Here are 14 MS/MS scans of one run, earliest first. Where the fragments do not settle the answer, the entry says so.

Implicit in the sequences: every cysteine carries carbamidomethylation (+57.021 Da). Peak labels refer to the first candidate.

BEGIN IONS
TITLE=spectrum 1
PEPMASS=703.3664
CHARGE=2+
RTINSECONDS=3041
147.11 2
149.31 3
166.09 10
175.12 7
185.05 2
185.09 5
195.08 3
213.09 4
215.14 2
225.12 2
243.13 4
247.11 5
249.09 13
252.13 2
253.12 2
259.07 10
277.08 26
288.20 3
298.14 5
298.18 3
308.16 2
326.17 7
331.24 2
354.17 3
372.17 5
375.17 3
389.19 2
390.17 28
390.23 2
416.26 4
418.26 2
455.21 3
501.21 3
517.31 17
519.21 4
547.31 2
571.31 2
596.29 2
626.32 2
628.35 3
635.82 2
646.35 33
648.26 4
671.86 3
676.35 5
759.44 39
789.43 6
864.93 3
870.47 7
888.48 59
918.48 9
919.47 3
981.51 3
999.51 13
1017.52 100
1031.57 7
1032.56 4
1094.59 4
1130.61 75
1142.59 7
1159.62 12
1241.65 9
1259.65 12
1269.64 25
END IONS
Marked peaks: [(147.11, "y1 +K"), (331.24, "y3 +AL"), (418.26, "y4 +S"), (547.31, "y5 +E"), (676.35, "y6 +E"), (789.43, "y7 +I"), (918.48, "y8 +E"), (1031.57, "y9 +L"), (1159.62, "y10 +Q"), (247.11, "b2 +VM(+15.99)"), (375.17, "b3 +Q"), (1142.59, "y10-NH3"), (571.31, "y10-H2O^2+")]
Rank 1: VM(+15.99)QLEIEESALK
Match probability: 0.90
PTMs: oxidation on M2
Precursor error: +0.9 ppm
From protein: Chaperone protein ClpB (clpB, Q99VB5)
Protein's organism: Staphylococcus aureus

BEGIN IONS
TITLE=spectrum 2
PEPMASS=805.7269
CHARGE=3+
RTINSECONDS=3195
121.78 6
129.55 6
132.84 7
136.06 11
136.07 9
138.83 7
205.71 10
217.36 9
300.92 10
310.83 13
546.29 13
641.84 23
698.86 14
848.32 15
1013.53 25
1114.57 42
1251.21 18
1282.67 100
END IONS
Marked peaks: [(1013.53, "y9"), (1114.57, "y10 +T"), (1282.67, "y12 +PA"), (641.84, "y12^2+"), (698.86, "y13^2+ +N")]
Rank 1: GSSDETIEVTNPATGETLSHITR
Match probability: 0.60

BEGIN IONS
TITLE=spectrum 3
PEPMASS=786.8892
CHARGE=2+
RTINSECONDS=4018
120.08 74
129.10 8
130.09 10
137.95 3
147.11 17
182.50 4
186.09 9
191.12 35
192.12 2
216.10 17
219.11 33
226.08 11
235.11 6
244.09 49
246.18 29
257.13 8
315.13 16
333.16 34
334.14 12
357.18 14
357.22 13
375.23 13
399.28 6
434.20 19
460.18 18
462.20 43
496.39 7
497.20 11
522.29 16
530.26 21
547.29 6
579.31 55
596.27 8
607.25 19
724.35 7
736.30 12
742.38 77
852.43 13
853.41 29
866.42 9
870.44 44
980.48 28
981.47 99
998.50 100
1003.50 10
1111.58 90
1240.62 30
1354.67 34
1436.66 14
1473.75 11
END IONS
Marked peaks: [(147.11, "y1 +K"), (246.18, "y2 +V"), (375.23, "y3 +E"), (522.29, "y4 +F"), (579.31, "y5 +G"), (742.38, "y6 +Y"), (870.44, "y7 +Q"), (998.50, "y8 +Q"), (1111.58, "y9 +I"), (1240.62, "y10 +E"), (1354.67, "y11 +N"), (219.11, "b2 +FA"), (333.16, "b3 +N"), (462.20, "b4 +E"), (129.10, "y1-H2O"), (130.09, "y1-NH3"), (357.22, "y3-H2O"), (852.43, "y7-H2O"), (853.41, "y7-NH3"), (980.48, "y8-H2O"), (981.47, "y8-NH3"), (547.29, "y9-H2O^2+"), (191.12, "a2"), (434.20, "a4"), (186.09, "int AN"), (216.10, "int NE-CO"), (226.08, "int NE-H2O"), (244.09, "int NE"), (257.13, "int QQ"), (315.13, "int ANE"), (334.14, "int GFE"), (357.18, "int NEI"), (497.20, "int YGFE")]
Rank 1: FANEIQQYGFEVK
Match probability: 0.99
PTMs: none
Precursor error: +1.2 ppm
From protein: Putative dipeptidase SAV1751 (SAV1751, Q7A2R1)
Protein's organism: Staphylococcus aureus

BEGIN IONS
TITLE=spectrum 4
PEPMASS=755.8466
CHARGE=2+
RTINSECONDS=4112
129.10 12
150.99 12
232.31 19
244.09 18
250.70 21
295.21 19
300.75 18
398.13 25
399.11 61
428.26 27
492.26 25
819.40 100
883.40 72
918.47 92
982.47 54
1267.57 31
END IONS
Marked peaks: [(492.26, "y4"), (883.40, "y7 +EFD"), (982.47, "y8 +V"), (244.09, "b2 +QD"), (428.26, "y4-CH4SO"), (819.40, "y7-CH4SO"), (918.47, "y8-CH4SO"), (398.13, "b4-H2O"), (399.11, "b4-NH3")]
Rank 1: QDGDLVEFDAM(+15.99)VR
Match probability: 0.90
PTMs: oxidation on M11
Precursor error: +1.1 ppm
From protein: Aconitate hydratase A (acnA, P63433)
Protein's organism: Staphylococcus aureus

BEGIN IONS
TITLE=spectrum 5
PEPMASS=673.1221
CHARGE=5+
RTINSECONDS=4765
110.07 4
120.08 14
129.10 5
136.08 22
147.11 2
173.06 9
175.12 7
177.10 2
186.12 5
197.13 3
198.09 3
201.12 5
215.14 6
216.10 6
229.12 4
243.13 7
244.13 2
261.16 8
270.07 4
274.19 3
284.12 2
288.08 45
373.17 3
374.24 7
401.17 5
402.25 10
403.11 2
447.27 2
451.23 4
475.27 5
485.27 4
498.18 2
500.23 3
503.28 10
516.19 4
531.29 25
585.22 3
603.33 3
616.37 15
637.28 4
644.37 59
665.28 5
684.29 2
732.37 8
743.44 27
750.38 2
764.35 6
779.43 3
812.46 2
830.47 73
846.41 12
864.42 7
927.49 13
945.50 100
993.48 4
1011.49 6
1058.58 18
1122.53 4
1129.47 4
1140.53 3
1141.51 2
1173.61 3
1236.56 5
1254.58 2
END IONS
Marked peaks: [(147.11, "y1 +K"), (261.16, "y2 +N"), (374.24, "y3 +L"), (503.28, "y4 +E"), (616.37, "y5 +L"), (779.43, "y6 +Y"), (243.13, "b2 +EL"), (750.38, "b6"), (864.42, "b7 +N"), (1011.49, "b8 +F"), (1140.53, "b9 +E"), (1254.58, "b10 +N"), (129.10, "y1-H2O"), (244.13, "y2-NH3"), (485.27, "y4-H2O"), (475.27, "b4-H2O"), (603.33, "b5-H2O"), (732.37, "b6-H2O"), (846.41, "b7-H2O"), (993.48, "b8-H2O"), (1122.53, "b9-H2O"), (1236.56, "b10-H2O"), (215.14, "a2"), (110.07, "imm. H"), (120.08, "imm. F"), (136.08, "imm. Y")]
Rank 1: ELLHQENFENVGFEGHHVSYDTYLELNK
Match probability: 0.90
PTMs: none
Precursor error: +1.6 ppm
Likely interfering peptide: DGDLDSVIEQVR, 2+, precursor 673.33. Ions: b2 173.06, y1 175.12, y2 274.19, b3 288.08, b4 401.17, y3 402.25, b5 516.19, y4 531.29, y5 644.37, y6 743.44, y7 830.47, y8 945.50, y9 1058.58, y10 1173.61

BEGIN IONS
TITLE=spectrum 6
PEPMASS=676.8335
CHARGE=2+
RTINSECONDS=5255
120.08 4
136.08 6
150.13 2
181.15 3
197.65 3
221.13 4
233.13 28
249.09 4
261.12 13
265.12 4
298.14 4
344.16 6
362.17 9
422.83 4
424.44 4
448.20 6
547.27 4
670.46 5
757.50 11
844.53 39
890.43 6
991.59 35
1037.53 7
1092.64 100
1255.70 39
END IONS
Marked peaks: [(448.20, "y4"), (547.27, "y5 +V"), (890.43, "y8 +TIE"), (1037.53, "y9 +F"), (298.14, "b3-H2O"), (120.08, "imm. F")]
Rank 1: DSIFTIEVDGEK
Match probability: 0.90
PTMs: none
Precursor error: +1.3 ppm

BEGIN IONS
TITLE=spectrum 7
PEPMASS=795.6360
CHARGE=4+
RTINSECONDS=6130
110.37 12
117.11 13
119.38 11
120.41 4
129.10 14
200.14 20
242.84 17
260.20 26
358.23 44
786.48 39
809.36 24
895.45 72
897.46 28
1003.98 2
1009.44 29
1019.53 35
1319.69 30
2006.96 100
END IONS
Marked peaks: [(260.20, "y2 +IK"), (786.48, "y7"), (2006.96, "y19"), (1003.98, "y19^2+"), (895.45, "b8"), (129.10, "y1-H2O")]
Rank 1: IDTHLSIDFMDVSSYHGGTESTGEVQIIK
Match probability: 0.60

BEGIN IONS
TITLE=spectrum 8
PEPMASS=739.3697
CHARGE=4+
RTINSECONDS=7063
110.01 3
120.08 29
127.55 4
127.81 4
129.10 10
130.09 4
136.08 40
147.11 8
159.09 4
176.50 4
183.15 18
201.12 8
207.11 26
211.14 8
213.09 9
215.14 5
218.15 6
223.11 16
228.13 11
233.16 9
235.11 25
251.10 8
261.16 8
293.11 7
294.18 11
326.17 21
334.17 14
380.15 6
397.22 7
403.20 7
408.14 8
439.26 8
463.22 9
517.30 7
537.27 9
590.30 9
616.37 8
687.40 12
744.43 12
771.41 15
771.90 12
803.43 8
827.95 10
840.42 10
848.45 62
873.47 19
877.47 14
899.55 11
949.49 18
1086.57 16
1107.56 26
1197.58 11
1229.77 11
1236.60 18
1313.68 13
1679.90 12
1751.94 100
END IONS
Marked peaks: [(147.11, "y1 +K"), (294.18, "y2 +F"), (537.27, "y4 +NE"), (848.45, "y7 +PTI"), (949.49, "y8 +T"), (1086.57, "y9 +H"), (1313.68, "y11 +VQ"), (771.41, "y13^2+ +DI"), (827.95, "y14^2+ +I"), (1751.94, "y15 +P"), (261.16, "b2 +FL"), (129.10, "y1-H2O"), (130.09, "y1-NH3"), (1197.58, "y10-NH3"), (233.16, "a2"), (183.15, "int PI-CO"), (211.14, "int PI"), (215.14, "int TI"), (223.11, "int SY-CO"), (228.13, "int VQ"), (251.10, "int SY"), (293.11, "int EY"), (326.17, "int PID"), (408.14, "int DEY"), (439.26, "int PIDI"), (120.08, "imm. F"), (136.08, "imm. Y")]
Rank 1: FLDEYGVSYEPIDIVQHTPTINEFK
Match probability: 0.90
PTMs: none
Precursor error: +3.8 ppm

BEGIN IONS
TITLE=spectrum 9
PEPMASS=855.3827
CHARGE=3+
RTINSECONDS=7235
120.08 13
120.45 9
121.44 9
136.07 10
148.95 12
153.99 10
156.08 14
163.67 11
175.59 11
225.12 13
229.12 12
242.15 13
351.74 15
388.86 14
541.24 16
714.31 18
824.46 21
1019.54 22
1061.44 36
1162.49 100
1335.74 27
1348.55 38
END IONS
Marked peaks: [(1061.44, "y8"), (1162.49, "y9 +T"), (1348.55, "y10 +W"), (229.12, "b2 +DL"), (714.31, "y11-H2O^2+"), (120.08, "imm. F")]
Rank 1: DLFKEEDLEPWTSCEFDFTR
Match probability: 0.60

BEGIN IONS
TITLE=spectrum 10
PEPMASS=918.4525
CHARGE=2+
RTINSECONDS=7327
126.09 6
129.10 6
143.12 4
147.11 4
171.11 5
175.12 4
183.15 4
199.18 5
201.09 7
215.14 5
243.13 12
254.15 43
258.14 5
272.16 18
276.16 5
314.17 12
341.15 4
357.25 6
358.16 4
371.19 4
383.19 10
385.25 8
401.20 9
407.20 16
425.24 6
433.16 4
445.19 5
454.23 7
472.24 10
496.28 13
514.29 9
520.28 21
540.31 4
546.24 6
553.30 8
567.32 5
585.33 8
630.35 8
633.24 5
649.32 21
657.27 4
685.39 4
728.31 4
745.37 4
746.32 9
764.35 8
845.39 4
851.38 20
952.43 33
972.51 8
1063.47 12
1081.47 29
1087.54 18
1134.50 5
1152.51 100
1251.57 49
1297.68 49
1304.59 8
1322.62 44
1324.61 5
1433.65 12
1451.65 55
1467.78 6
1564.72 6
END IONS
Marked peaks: [(147.11, "y1 +K"), (276.16, "y2 +E"), (407.20, "y3 +M"), (520.28, "y4 +L"), (649.32, "y5 +E"), (764.35, "y6 +D"), (851.38, "y7 +S"), (952.43, "y8 +T"), (1081.47, "y9 +E"), (1152.51, "y10 +A"), (1251.57, "y11 +V"), (1322.62, "y12 +A"), (1451.65, "y13 +E"), (272.16, "b3 +ASL"), (385.25, "b4 +I"), (514.29, "b5 +E"), (585.33, "b6 +A"), (129.10, "y1-H2O"), (258.14, "y2-H2O"), (1063.47, "y9-H2O"), (1134.50, "y10-H2O"), (1304.59, "y12-H2O"), (1433.65, "y13-H2O"), (254.15, "b3-H2O"), (496.28, "b5-H2O"), (567.32, "b6-H2O"), (357.25, "a4"), (143.12, "int AV-CO"), (171.11, "int AV"), (201.09, "int EA"), (215.14, "int IE-CO"), (243.13, "int IE"), (314.17, "int IEA"), (358.16, "int DEL"), (371.19, "int EAVA"), (401.20, "int VAET"), (433.16, "int ETSD"), (445.19, "int SDEL")]
Rank 1: ASLIEAVAETSDELMEK
Match probability: 0.99
PTMs: none
Precursor error: +1.9 ppm

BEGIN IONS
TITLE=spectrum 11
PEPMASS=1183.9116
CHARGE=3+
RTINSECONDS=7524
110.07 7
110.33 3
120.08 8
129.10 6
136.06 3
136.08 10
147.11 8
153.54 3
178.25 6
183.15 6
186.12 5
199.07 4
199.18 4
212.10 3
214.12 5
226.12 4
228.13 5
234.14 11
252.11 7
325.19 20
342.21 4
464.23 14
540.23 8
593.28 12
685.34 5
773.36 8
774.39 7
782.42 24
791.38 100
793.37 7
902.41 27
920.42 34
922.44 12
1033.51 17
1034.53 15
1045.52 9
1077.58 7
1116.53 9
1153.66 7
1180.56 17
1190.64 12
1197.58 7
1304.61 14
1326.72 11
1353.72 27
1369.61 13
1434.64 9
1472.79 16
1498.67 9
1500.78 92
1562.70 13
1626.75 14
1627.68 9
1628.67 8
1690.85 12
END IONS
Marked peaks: [(147.11, "y1 +K"), (234.14, "y2 +S"), (464.23, "y4 +TE"), (593.28, "y5 +E"), (791.38, "y7 +PT"), (920.42, "y8 +E"), (1033.51, "y9 +I"), (1180.56, "y10 +M(+15.99)"), (782.42, "b7"), (1077.58, "b10 +PPT"), (1190.64, "b11 +I"), (1353.72, "b12 +Y"), (1500.78, "b13 +F"), (129.10, "y1-H2O"), (773.36, "y7-H2O"), (902.41, "y8-H2O"), (1304.61, "y12-CH4SO"), (1562.70, "y14-CH4SO"), (199.18, "a2"), (1472.79, "a13"), (186.12, "int NV-CO"), (214.12, "int NV"), (228.13, "int LN"), (325.19, "int PLN"), (110.07, "imm. H"), (120.08, "imm. F"), (136.08, "imm. Y")]
Rank 1: LLDFGVHPPTIYFPLNVEEGMM(+15.99)IEPTETESK
Match probability: 0.50
Next best: LLDFGVHPPTIYFPLNVEEGM(+15.99)MIEPTETESK 0.40
From protein: Probable glycine dehydrogenase (decarboxylating) subunit 2 (gcvPB, P64219)
Protein's organism: Staphylococcus aureus

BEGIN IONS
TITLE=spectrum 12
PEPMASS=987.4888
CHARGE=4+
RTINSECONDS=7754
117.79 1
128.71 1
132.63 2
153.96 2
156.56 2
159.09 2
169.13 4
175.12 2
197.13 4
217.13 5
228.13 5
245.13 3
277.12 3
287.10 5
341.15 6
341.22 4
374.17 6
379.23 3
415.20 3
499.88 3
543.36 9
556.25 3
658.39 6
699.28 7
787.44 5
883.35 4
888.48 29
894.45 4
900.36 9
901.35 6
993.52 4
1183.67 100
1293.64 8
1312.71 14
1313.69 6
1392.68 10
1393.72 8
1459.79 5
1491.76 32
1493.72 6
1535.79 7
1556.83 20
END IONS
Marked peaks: [(175.12, "y1 +R"), (543.36, "y5"), (658.39, "y6 +D"), (787.44, "y7 +E"), (888.48, "y8 +T"), (1183.67, "y11 +PVV"), (1312.71, "y12 +E"), (1459.79, "y13 +F"), (1556.83, "y14 +P"), (287.10, "b3 +GND"), (1293.64, "b12"), (1491.76, "b14 +VV"), (169.13, "int VP-CO"), (197.13, "int VP"), (217.13, "int PF-CO"), (245.13, "int PF"), (277.12, "int FE"), (341.15, "int PAGD"), (374.17, "int PFE"), (159.09, "imm. W")]
Rank 1: GNDVLGILCHVDVVPAGDGWDSNPFEPVVTEDAIIAR
Match probability: 0.90
PTMs: only the fixed ones
Precursor error: +1.4 ppm
From protein: Putative dipeptidase SAV1751 (SAV1751, Q7A2R1)
Protein's organism: Staphylococcus aureus

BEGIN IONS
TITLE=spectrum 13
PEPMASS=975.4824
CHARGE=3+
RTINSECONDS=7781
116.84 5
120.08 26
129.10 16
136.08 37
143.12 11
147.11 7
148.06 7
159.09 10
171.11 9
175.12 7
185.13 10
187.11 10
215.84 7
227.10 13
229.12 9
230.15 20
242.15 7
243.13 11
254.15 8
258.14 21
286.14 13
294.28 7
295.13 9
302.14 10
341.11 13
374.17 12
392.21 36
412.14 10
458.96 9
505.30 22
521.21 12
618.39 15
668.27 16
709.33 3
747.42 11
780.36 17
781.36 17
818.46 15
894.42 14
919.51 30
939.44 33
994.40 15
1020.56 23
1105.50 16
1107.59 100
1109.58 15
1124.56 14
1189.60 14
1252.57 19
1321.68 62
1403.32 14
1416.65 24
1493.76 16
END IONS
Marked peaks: [(147.11, "y1 +K"), (392.21, "y4 +SAS"), (505.30, "y5 +I"), (618.39, "y6 +L"), (747.42, "y7 +E"), (818.46, "y8 +A"), (919.51, "y9 +T"), (1020.56, "y10 +T"), (1107.59, "y11 +S"), (1321.68, "y13 +DV"), (185.13, "b2 +IA"), (939.44, "b8"), (129.10, "y1-H2O"), (254.15, "b3-H2O"), (1105.50, "b10-H2O"), (1252.57, "b11-H2O"), (143.12, "int GI-CO"), (171.11, "int GI"), (187.11, "int VS"), (227.10, "int PE"), (229.12, "int ID"), (243.13, "int EL"), (286.14, "int GID"), (302.14, "int DVS"), (374.17, "int PEF"), (521.21, "int PEFM(+15.99)"), (668.27, "int PEFM(+15.99)F"), (120.08, "imm. F"), (136.08, "imm. Y")]
Rank 1: IASPEFM(+15.99)FPSFYGIDVSTTAELISASK
Match probability: 0.90
PTMs: oxidation on M7
Precursor error: +1.8 ppm
From protein: Amidophosphoribosyltransferase (purF, P65831)
Protein's organism: Staphylococcus aureus

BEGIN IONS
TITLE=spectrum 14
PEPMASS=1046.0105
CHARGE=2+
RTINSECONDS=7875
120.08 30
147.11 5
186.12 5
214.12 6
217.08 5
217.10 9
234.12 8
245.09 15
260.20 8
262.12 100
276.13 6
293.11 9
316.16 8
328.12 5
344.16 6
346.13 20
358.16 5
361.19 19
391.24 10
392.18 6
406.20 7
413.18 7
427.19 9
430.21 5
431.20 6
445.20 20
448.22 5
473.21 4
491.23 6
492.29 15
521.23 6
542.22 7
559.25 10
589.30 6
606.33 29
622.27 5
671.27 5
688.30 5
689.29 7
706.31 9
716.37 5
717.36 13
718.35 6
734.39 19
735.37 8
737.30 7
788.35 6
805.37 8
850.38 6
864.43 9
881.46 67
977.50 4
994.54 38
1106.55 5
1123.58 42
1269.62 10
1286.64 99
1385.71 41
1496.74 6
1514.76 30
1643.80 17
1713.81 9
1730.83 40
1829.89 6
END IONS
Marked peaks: [(147.11, "y1 +K"), (260.20, "y2 +L"), (391.24, "y3 +M"), (492.29, "y4 +T"), (606.33, "y5 +N"), (734.39, "y6 +Q"), (881.46, "y7 +F"), (994.54, "y8 +I"), (1123.58, "y9 +E"), (1286.64, "y10 +Y"), (1385.71, "y11 +V"), (1514.76, "y12 +E"), (1643.80, "y13 +E"), (1730.83, "y14 +S"), (1829.89, "y15 +V"), (262.12, "b2 +FN"), (361.19, "b3 +V"), (448.22, "b4 +S"), (706.31, "b6 +EE"), (805.37, "b7 +V"), (589.30, "y5-NH3"), (717.36, "y6-NH3"), (864.43, "y7-NH3"), (1106.55, "y9-NH3"), (1269.62, "y10-NH3"), (1496.74, "y12-H2O"), (1713.81, "y14-NH3"), (245.09, "b2-NH3"), (344.16, "b3-NH3"), (430.21, "b4-H2O"), (431.20, "b4-NH3"), (559.25, "b5-H2O"), (688.30, "b6-H2O"), (788.35, "b7-NH3"), (234.12, "a2"), (186.12, "int NV-CO"), (214.12, "int NV"), (217.08, "int SE"), (276.13, "int FQ"), (293.11, "int YE"), (328.12, "int SEE-H2O"), (346.13, "int SEE"), (358.16, "int EEV"), (392.18, "int EVY"), (406.20, "int YEI"), (445.20, "int VSEE"), (491.23, "int FQNT"), (521.23, "int EEVY"), (120.08, "imm. F")]
Rank 1: FNVSEEVYEIFQNTMLK
Match probability: 0.99
PTMs: none
Precursor error: +1.6 ppm
From protein: Transketolase (tkt, P66962)
Protein's organism: Staphylococcus aureus

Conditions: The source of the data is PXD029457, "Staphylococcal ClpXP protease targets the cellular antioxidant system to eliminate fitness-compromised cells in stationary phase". The sample comes from Staphylococcus aureus. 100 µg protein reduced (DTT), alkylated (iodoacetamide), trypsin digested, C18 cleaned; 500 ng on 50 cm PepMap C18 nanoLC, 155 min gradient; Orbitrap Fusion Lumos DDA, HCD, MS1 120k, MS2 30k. Enzyme used for proteolysis: trypsin. Instrument used: Orbitrap Fusion Lumos.